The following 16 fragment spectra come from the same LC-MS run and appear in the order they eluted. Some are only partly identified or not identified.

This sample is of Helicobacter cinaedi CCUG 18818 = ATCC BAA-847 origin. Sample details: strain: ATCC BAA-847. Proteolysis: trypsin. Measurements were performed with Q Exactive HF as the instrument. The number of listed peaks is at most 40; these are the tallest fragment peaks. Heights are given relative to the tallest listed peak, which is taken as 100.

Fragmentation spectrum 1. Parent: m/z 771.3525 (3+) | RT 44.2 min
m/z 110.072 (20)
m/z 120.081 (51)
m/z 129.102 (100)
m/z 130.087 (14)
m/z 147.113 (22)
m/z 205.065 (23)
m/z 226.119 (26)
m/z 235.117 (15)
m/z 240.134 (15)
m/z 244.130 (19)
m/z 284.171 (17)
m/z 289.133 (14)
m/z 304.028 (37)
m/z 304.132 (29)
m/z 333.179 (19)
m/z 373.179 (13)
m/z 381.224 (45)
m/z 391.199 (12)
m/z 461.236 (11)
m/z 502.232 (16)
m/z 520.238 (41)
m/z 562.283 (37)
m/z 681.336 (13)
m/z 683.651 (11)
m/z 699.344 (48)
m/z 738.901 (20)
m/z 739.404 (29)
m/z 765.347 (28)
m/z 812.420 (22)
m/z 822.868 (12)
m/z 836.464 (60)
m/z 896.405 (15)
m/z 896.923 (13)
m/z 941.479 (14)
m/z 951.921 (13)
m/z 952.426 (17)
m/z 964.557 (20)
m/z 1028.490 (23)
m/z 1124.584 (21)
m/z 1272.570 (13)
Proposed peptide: FDKEFDKEDESEIHTQGEK as its M+1 isotope
Confidence in the match: almost certain
Not ruled out: n/a
Modified residues: none
Bond coverage: 14 of 18
Neutral mass: 2311.036 Da (M+1 peak)
Matched peaks: 110.072 imm H; 120.081 imm F; 129.102 y1-H2O+; 130.087 y1-NH3+; 147.113 y1+; 244.130 internal DK; 333.179 y3+; 391.199 b3+; 461.236 y4+; 502.232 b4-H2O+; 520.238 b4+; 562.283 y5+; 681.336 y6-H2O+; 683.651 y17+++; 699.344 y6+; 765.347 y13++; 812.420 y7+; 822.868 y14++; 896.405 y15++; 941.479 y8+; 951.921 y16-H2O++; 952.426 y16-NH3++; 1028.490 y9+; 1272.570 y11+

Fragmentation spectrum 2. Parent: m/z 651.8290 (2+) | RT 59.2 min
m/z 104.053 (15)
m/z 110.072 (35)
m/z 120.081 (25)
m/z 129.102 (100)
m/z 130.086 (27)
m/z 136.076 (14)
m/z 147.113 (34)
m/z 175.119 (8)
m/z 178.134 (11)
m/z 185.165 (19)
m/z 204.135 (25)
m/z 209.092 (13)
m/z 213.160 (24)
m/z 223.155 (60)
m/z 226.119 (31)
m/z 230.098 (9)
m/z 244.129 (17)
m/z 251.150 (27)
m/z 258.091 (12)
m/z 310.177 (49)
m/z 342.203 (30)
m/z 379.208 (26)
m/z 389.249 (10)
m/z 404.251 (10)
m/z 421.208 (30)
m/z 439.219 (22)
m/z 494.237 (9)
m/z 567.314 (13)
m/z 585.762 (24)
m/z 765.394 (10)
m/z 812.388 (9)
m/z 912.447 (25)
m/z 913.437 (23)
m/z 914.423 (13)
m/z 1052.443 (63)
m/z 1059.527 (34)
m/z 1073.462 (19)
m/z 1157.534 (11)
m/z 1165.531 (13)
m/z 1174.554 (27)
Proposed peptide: KN[Deamidated]FFDNFNKK
Confidence in the match: almost certain
Not ruled out: n/a
Modified residues: deamidation on N2
Bond coverage: 5 of 9
Neutral mass: 1301.643 Da
Matched peaks: 120.081 imm F; 129.102 y1-H2O+; 130.086 y1-NH3+; 147.113 y1+; 226.119 b2-H2O+; 244.129 b2+; 389.249 y3+; 765.394 y6+; 1059.527 y8+; 1157.534 y9-NH3+; 1174.554 y9+

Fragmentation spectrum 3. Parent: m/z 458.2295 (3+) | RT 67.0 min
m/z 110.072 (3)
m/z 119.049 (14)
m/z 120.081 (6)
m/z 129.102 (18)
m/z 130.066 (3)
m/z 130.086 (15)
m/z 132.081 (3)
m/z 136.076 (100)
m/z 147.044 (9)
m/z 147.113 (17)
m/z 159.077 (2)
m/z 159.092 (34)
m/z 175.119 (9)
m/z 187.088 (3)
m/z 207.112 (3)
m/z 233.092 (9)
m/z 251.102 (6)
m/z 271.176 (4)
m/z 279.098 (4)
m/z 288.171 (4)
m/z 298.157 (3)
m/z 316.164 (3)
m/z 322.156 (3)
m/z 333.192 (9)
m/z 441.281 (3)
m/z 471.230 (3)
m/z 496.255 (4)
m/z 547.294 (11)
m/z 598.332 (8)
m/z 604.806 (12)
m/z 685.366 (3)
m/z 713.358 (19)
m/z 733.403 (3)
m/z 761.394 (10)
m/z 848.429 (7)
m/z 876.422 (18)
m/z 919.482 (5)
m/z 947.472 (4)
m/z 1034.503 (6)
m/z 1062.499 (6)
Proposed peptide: YDAQRLEYWK as its M+1 isotope
Confidence in the match: almost certain
Not ruled out: n/a
Modified residues: none
Bond coverage: 5 of 9
Neutral mass: 1371.667 Da (M+1 peak)
Matched peaks: 129.102 y1-H2O+; 130.086 y1-NH3+; 136.076 imm Y; 147.113 y1+; 159.092 imm W; 251.102 a2+; 279.098 b2+; 316.164 y2-NH3+; 333.192 y2+; 471.230 internal DAQR; 496.255 y3+; 547.294 y8++; 604.806 y9++; 848.429 a7+; 876.422 b7+

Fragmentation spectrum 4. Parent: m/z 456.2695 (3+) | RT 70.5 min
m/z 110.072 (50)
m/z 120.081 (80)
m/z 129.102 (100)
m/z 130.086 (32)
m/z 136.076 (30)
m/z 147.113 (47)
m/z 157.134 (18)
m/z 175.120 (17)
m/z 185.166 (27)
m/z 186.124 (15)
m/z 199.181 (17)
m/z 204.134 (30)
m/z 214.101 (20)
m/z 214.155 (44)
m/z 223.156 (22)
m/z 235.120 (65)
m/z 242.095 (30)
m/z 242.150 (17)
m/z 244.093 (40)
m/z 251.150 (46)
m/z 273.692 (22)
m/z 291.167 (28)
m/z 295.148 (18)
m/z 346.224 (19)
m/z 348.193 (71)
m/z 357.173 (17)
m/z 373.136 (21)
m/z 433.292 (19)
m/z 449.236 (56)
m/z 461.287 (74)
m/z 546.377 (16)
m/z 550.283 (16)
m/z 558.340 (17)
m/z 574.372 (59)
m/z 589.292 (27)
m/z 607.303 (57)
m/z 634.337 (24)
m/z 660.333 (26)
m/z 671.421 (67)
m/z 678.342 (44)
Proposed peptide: LPHLLIAGTTGSGK as its M+2 isotope
Confidence in the match: almost certain
Not ruled out: n/a
Modified residues: none
Bond coverage: 9 of 13
Neutral mass: 1365.787 Da (M+2 peak)
Matched peaks: 110.072 imm H; 129.102 y1-H2O+; 130.086 y1-NH3+; 147.113 y1+; 186.124 y2-H2O+; 204.134 y2+; 223.156 internal HL-CO; 235.120 internal PH; 242.150 internal IAG; 251.150 internal HL; 291.167 y3+; 295.148 y7-H2O++; 433.292 a4+; 449.236 y5+; 461.287 b4+; 546.377 a5+; 550.283 y6+; 574.372 b5+; 589.292 y7-H2O+; 607.303 y7+; 660.333 y8-H2O+; 678.342 y8+

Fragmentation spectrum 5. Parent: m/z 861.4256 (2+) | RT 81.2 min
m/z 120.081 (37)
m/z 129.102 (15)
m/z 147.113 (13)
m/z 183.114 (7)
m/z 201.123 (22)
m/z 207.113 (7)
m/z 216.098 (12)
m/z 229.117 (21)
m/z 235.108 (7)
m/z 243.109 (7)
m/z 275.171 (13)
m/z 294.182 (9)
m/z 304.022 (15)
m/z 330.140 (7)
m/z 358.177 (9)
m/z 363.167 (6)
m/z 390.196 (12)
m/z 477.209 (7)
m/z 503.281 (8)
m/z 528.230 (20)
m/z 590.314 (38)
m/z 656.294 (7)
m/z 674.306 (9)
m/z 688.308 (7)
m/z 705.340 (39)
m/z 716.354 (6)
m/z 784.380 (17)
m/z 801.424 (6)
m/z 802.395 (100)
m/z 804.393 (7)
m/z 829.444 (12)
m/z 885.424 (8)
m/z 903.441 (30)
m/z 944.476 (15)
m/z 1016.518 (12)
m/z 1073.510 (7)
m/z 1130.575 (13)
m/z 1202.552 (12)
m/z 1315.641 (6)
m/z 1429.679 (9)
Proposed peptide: EVFSQNITPN[Deamidated]SIDGAK as its M+1 isotope
Confidence in the match: highly likely
Not ruled out: n/a
Modified residues: deamidation on N10
Bond coverage: 10 of 15
Neutral mass: 1720.837 Da (M+1 peak)
Matched peaks: 120.081 imm F; 129.102 y1-H2O+; 147.113 y1+; 201.123 a2+; 207.113 internal FS-CO; 216.098 internal SQ; 229.117 b2+; 235.108 internal FS; 243.109 internal QN; 275.171 y3+; 330.140 internal SQN; 358.177 b3-H2O+; 363.167 internal FSQ; 390.196 y4+; 477.209 internal FSQN; 503.281 y5+; 528.230 internal PN[Deamidated]SID; 590.314 y6+; 688.308 y7-NH3+; 705.340 y7+; 784.380 y8-H2O+; 802.395 y8+; 885.424 y9-H2O+; 903.441 y9+; 1130.575 y11+

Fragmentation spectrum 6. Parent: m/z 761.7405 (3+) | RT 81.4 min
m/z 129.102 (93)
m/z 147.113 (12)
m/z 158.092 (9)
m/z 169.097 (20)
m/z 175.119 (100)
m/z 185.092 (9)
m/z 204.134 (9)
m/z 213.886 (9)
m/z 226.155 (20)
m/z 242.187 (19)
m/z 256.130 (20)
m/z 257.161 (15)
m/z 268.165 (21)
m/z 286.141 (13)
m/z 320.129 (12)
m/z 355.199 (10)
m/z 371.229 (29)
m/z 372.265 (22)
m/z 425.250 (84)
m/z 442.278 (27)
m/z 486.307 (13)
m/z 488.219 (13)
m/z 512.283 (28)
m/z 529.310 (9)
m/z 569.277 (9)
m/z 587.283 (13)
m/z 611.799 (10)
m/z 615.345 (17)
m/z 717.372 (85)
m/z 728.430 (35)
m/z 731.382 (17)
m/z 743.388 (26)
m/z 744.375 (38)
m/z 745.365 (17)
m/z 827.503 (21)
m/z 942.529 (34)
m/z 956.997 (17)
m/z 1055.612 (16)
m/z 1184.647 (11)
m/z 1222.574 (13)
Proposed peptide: IKEPSNLN[Deamidated]TTELDVIENPKK
Confidence in the match: about even
Not ruled out: IKEPSN[Deamidated]LNTTELDVIENPKK - about even
Neutral mass: 2282.200 Da
Matched peaks under the best match: 129.102 y1-H2O+; 147.113 y1+; 242.187 b2+; 355.199 internal KEP; 371.229 b3+; 372.265 y3+; 486.307 y4+; 615.345 y5+; 728.430 y6+; 827.503 y7+; 942.529 y8+; 956.997 y17++; 1055.612 y9+; 1184.647 y10+

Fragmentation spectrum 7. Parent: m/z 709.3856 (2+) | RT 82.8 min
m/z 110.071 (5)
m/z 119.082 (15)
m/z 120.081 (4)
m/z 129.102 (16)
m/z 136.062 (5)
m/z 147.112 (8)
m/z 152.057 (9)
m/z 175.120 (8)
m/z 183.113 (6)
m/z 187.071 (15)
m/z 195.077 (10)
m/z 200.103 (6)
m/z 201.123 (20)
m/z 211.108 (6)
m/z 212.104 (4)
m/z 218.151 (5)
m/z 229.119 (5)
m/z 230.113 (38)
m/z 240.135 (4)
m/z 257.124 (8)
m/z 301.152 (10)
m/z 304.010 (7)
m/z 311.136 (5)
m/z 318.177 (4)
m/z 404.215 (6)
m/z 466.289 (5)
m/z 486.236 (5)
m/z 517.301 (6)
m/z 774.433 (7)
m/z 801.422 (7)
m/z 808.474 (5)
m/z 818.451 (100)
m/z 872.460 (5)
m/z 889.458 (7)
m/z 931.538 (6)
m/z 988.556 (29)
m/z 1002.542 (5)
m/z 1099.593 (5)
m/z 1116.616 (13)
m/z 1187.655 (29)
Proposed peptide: TQAQGIPAQSLFR as its M+1 isotope
Confidence in the match: almost certain
Not ruled out: n/a
Modified residues: none
Bond coverage: 6 of 12
Neutral mass: 1416.757 Da (M+1 peak)
Matched peaks: 120.081 imm F; 175.120 y1+; 183.113 internal SL-H2O; 200.103 internal QA; 201.123 internal SL; 212.104 b2-H2O+; 230.113 b2+; 257.124 internal AQG; 301.152 b3+; 486.236 b5+; 801.422 y7-NH3+; 818.451 y7+; 931.538 y8+; 988.556 y9+; 1099.593 y10-NH3+; 1116.616 y10+; 1187.655 y11+

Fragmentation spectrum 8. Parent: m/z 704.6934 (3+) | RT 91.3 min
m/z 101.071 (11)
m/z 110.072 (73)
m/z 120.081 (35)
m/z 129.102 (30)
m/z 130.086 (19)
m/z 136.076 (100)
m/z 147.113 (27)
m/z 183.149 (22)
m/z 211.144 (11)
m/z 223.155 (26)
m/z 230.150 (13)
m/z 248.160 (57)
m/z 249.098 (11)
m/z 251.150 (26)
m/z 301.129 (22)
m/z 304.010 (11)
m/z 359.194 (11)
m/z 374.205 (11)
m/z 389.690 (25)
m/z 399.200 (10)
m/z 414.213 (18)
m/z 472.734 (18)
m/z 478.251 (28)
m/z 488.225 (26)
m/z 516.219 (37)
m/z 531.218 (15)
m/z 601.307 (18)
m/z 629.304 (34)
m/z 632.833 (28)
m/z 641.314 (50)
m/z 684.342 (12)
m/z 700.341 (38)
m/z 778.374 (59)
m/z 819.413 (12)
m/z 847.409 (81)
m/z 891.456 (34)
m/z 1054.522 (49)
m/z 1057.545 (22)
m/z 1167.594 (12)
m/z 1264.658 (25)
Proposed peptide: YSQHIAFPIYLHYTETK as its M+1 isotope
Confidence in the match: almost certain
Not ruled out: n/a
Modified residues: none
Bond coverage: 12 of 16
Neutral mass: 2111.058 Da (M+1 peak)
Matched peaks: 101.071 imm Q; 110.072 imm H; 120.081 imm F; 129.102 y1-H2O+; 130.086 y1-NH3+; 136.076 imm Y; 147.113 y1+; 183.149 internal PI-CO; 211.144 internal PI; 223.155 internal HI-CO; 230.150 y2-H2O+; 248.160 y2+; 251.150 internal HI; 301.129 internal HY; 359.194 y3-H2O+; 374.205 internal PIY; 389.690 y6++; 414.213 internal YLH; 472.734 b8++; 478.251 y4+; 488.225 a4+; 516.219 b4+; 531.218 internal HYTE; 601.307 a5+; 629.304 b5+; 632.833 y10++; 641.314 y5+; 700.341 b6+; 778.374 y6+; 819.413 a7+; 847.409 b7+; 891.456 y7+; 1054.522 y8+; 1057.545 b9+; 1167.594 y9+; 1264.658 y10+

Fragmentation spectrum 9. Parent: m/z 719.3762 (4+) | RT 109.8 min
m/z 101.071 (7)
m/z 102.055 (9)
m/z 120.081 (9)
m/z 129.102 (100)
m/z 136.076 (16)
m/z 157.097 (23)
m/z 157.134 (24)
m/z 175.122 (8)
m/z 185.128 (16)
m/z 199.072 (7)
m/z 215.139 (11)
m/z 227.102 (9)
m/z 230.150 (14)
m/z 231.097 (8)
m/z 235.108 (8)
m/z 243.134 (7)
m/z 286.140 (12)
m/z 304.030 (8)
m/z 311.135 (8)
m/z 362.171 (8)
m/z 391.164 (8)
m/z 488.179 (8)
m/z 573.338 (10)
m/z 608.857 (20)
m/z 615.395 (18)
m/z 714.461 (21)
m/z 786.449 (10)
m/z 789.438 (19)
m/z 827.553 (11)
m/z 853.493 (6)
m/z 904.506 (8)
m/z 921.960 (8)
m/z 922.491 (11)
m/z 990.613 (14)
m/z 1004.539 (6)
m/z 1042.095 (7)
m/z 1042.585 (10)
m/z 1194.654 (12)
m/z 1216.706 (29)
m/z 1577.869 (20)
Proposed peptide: GVESGMTEYITKPYTPEYLVNVVKR as its M+1 isotope
Confidence in the match: highly likely
Not ruled out: n/a
Modified residues: none
Bond coverage: 10 of 24
Neutral mass: 2873.476 Da (M+1 peak)
Matched peaks: 102.055 imm E; 129.102 a2+; 136.076 imm Y; 157.097 b2+; 175.122 y1+; 215.139 internal IT; 227.102 internal PE; 230.150 internal TK; 231.097 internal TE; 286.140 b3+; 362.171 internal PYT; 608.857 y10++; 615.395 y5+; 714.461 y6+; 789.438 y13++; 827.553 y7+; 853.493 y14++; 990.613 y8+; 1216.706 y10+; 1577.869 y13+

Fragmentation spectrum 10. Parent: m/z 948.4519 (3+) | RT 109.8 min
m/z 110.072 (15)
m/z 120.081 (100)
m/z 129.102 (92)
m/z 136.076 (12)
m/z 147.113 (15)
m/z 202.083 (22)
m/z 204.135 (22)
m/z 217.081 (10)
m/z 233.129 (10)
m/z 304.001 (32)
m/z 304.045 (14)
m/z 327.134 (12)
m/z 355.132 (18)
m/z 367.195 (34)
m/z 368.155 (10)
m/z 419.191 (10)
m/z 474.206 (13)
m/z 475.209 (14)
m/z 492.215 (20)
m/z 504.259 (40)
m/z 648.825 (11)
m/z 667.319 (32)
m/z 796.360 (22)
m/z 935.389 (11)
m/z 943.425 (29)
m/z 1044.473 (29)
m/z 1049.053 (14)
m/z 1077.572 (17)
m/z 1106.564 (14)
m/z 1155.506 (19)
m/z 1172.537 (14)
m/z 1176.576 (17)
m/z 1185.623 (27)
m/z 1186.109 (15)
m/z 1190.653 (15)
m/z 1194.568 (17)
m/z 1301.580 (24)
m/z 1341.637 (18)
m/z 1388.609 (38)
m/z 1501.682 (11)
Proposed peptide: KLPYGTNEFGSFLSEQTFEYHYGK as its M+1 isotope
Confidence in the match: almost certain
Not ruled out: n/a
Modified residues: none
Bond coverage: 13 of 23
Neutral mass: 2842.334 Da (M+1 peak)
Matched peaks: 110.072 imm H; 120.081 imm F; 129.102 y1-H2O+; 136.076 imm Y; 147.113 y1+; 204.135 y2+; 217.081 internal SE; 367.195 y3+; 419.191 internal PYGT; 504.259 y4+; 667.319 y5+; 796.360 y6+; 943.425 y7+; 1044.473 y8+; 1155.506 y9-NH3+; 1172.537 y9+; 1176.576 b11-H2O+; 1194.568 b11+; 1301.580 y10+; 1341.637 b12+; 1388.609 y11+; 1501.682 y12+

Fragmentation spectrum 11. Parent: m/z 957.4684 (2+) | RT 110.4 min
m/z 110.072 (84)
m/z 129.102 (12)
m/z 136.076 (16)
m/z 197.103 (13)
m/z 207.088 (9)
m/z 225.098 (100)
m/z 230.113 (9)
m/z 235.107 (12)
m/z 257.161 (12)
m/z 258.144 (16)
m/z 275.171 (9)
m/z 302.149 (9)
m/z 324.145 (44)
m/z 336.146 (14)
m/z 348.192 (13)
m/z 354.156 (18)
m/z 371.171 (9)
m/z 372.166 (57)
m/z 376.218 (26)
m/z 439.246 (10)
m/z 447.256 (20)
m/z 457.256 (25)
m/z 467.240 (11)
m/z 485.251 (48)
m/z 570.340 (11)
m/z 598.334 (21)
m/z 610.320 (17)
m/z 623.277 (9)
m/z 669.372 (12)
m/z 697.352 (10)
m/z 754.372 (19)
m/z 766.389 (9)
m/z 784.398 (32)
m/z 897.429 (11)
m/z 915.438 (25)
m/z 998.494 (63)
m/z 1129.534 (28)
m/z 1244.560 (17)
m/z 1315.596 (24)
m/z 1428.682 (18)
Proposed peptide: HSFILADMPFGSYATQK as its M+1 isotope
Confidence in the match: almost certain
Not ruled out: n/a
Modified residues: none
Bond coverage: 13 of 16
Neutral mass: 1912.922 Da (M+1 peak)
Matched peaks: 110.072 imm H; 129.102 y1-H2O+; 136.076 imm Y; 197.103 a2+; 207.088 b2-H2O+; 225.098 b2+; 230.113 internal TQ; 235.107 internal SF; 257.161 y2-H2O+; 258.144 y2-NH3+; 275.171 y2+; 302.149 internal PFG; 348.192 internal SFI; 354.156 b3-H2O+; 372.166 b3+; 376.218 y3+; 447.256 y4+; 457.256 a4+; 467.240 b4-H2O+; 485.251 b4+; 570.340 a5+; 598.334 b5+; 610.320 y5+; 623.277 internal PFGSYA; 669.372 b6+; 697.352 y6+; 754.372 y7+; 766.389 b7-H2O+; 784.398 b7+; 897.429 b8-H2O+; 915.438 b8+; 998.494 y9+; 1129.534 y10+; 1244.560 y11+; 1315.596 y12+; 1428.682 y13+

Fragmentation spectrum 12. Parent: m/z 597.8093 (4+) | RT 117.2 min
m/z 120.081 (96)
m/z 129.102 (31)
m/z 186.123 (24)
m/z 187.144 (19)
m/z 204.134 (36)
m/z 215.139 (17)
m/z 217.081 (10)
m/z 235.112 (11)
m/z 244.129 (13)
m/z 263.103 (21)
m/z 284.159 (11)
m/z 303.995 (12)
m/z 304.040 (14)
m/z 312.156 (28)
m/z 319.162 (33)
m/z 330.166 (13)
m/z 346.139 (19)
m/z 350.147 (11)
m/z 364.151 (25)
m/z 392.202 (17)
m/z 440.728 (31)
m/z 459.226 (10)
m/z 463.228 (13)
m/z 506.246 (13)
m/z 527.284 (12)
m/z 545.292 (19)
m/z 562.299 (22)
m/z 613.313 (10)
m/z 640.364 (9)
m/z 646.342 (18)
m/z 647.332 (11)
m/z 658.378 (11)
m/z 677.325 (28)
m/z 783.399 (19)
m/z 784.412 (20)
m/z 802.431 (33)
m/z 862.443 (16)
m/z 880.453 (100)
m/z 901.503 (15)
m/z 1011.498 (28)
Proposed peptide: DKLTSLSGVFDTIMPHDLVN[Deamidated]GK
Confidence in the match: almost certain
Not ruled out: n/a
Modified residues: deamidation on N20
Bond coverage: 12 of 21
Neutral mass: 2387.208 Da
Matched peaks: 120.081 imm F; 129.102 y1-H2O+; 186.123 y2-H2O+; 187.144 internal LT-CO; 204.134 y2+; 215.139 internal LT; 217.081 internal DT; 244.129 b2+; 263.103 internal FD; 312.156 internal DTI-H2O; 319.162 y3+; 330.166 internal DTI; 346.139 internal FDT-H2O; 350.147 internal PHD; 364.151 internal FDT; 392.202 y7++; 440.728 y8++; 463.228 internal PHDL; 506.246 y9++; 527.284 b5-H2O+; 545.292 b5+; 562.299 internal PHDLV; 613.313 y11++; 640.364 b6-H2O+; 646.342 y6+; 658.378 b6+; 677.325 internal PHDLVN[Deamidated]; 783.399 y7+; 784.412 b8-H2O+; 802.431 b8+; 862.443 y8-H2O+; 880.453 y8+; 901.503 b9+; 1011.498 y9+

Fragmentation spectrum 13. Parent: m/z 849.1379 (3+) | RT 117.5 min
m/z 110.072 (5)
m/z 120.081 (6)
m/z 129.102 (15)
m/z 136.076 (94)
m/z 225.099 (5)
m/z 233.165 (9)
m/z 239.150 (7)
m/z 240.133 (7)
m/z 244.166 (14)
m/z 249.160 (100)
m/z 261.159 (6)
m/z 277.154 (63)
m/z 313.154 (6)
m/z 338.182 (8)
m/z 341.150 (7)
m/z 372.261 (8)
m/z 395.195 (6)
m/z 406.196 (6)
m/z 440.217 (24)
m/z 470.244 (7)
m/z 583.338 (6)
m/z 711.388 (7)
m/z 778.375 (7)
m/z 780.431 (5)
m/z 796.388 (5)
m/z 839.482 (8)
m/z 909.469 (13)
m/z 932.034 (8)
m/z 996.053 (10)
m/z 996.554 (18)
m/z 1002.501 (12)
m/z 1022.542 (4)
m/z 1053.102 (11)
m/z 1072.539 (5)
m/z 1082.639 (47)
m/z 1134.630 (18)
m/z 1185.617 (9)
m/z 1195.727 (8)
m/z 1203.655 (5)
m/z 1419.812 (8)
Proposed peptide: YLYIESELLSHIPLC[Carbamidomethyl]VIQKPK as its M+2 isotope
Confidence in the match: highly likely
Not ruled out: n/a
Modified residues: carbamidomethylation on C15
Bond coverage: 9 of 20
Neutral mass: 2544.392 Da (M+2 peak)
Matched peaks: 110.072 imm H; 129.102 y1-H2O+; 136.076 imm Y; 225.099 internal SH; 244.166 y2+; 249.160 a2+; 277.154 b2+; 338.182 internal LSH; 372.261 y3+; 406.196 internal YIE; 440.217 b3+; 470.244 internal PLC[Carbamidomethyl]V; 711.388 internal PLC[Carbamidomethyl]VIQ; 996.053 y17++; 996.554 y17++ iso1; 1022.542 b17++; 1082.639 y9+; 1195.727 y10+; 1419.812 y12+

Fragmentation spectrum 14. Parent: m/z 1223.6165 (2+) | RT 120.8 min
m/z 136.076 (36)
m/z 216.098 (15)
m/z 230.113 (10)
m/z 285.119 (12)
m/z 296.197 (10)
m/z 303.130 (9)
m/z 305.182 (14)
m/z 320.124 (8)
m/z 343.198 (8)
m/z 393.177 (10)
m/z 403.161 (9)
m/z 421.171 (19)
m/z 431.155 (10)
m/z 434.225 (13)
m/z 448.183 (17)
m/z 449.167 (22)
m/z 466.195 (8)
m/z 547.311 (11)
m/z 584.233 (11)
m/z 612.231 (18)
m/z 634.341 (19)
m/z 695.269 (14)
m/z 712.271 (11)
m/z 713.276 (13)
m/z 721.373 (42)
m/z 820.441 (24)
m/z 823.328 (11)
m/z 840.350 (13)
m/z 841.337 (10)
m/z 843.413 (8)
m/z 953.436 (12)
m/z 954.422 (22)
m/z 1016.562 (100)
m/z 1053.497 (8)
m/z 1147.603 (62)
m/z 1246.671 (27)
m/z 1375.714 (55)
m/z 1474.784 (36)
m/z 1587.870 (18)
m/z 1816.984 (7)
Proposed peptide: QSSYYTQLVEVMPVVSSLESAK as its M+1 isotope
Confidence in the match: almost certain
Not ruled out: n/a
Modified residues: none
Bond coverage: 16 of 21
Neutral mass: 2445.218 Da (M+1 peak)
Matched peaks: 136.076 imm Y; 216.098 b2+; 230.113 internal TQ; 285.119 b3-H2O+; 296.197 internal PVV; 303.130 b3+; 305.182 y3+; 343.198 internal TQL; 393.177 internal YTQ; 434.225 y4+; 448.183 b4-H2O+; 449.167 b4-NH3+; 466.195 b4+; 547.311 y5+; 612.231 b5-NH3+; 634.341 y6+; 713.276 b6-NH3+; 721.373 y7+; 820.441 y8+; 840.350 b7-H2O+; 841.337 b7-NH3+; 953.436 b8-H2O+; 954.422 b8-NH3+; 1016.562 y10+; 1053.497 b9-NH3+; 1147.603 y11+; 1246.671 y12+; 1375.714 y13+; 1474.784 y14+; 1587.870 y15+; 1816.984 y17+

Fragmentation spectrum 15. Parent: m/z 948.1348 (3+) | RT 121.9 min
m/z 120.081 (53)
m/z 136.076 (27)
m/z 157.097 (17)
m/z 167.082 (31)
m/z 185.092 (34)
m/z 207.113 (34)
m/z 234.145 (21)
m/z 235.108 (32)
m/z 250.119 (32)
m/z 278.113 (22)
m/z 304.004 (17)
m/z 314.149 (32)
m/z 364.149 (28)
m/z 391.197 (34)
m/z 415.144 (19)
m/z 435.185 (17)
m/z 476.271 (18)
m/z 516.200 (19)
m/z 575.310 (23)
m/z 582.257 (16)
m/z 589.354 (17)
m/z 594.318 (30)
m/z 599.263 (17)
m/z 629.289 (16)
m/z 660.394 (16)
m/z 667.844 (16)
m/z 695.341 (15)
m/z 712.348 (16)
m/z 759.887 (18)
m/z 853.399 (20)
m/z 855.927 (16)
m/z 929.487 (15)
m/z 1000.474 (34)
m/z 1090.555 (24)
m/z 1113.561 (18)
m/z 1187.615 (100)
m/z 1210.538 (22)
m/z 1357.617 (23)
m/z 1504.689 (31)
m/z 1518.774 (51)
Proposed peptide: AYEAFLSNANEIPSFPSDDLALLESK as its M+1 isotope
Confidence in the match: almost certain
Not ruled out: n/a
Modified residues: none
Bond coverage: 14 of 25
Neutral mass: 2841.383 Da (M+1 peak)
Matched peaks: 120.081 imm F; 136.076 imm Y; 157.097 internal PS-CO; 167.082 internal PS-H2O; 185.092 internal PS; 207.113 a2+; 234.145 y2+; 235.108 b2+; 364.149 b3+; 415.144 internal PSDD; 435.185 b4+; 476.271 y4+; 582.257 b5+; 589.354 y5+; 594.318 y11++; 599.263 internal PSDDLA; 660.394 y6+; 667.844 y12++; 695.341 b6+; 759.887 y14++; 1090.555 y10+; 1187.615 y11+; 1210.538 b11+; 1518.774 y14+

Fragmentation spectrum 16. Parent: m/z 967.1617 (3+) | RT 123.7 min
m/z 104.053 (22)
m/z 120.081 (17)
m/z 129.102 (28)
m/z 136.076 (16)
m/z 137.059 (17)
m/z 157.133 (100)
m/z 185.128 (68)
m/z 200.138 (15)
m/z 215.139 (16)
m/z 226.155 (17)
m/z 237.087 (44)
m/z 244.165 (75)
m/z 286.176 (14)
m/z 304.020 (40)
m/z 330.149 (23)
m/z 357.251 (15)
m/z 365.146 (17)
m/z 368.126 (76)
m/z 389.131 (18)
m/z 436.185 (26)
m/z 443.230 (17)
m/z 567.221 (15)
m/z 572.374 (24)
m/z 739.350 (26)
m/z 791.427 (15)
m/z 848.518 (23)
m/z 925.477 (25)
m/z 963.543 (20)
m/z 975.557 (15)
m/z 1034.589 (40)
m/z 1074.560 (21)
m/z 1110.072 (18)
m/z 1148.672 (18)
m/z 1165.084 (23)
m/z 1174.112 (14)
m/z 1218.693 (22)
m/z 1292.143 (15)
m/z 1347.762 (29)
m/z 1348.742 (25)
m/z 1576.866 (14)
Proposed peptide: AIM[Oxidation]YGQAAN[Deamidated]LSDADIEALADYISKLPK as its M+1 isotope
Confidence in the match: about even
Not ruled out: AIM[Oxidation]YGQAANLSDADIEALADYISKLPK as its M+2 isotope - less likely
Neutral mass: 2898.463 Da (M+1 peak)
Matched peaks under the best match: 104.053 imm M; 129.102 y1-H2O+; 136.076 imm Y; 157.133 a2+; 185.128 b2+; 226.155 y2-H2O+; 244.165 y2+; 357.251 y3+; 368.126 internal M[Oxidation]YG; 389.131 internal SDAD; 572.374 y5+; 848.518 y7+; 963.543 y8+; 1034.589 y9+; 1074.560 y20++; 1110.072 y21++; 1165.084 y22-H2O++; 1174.112 y22++; 1218.693 y11+; 1347.762 y12+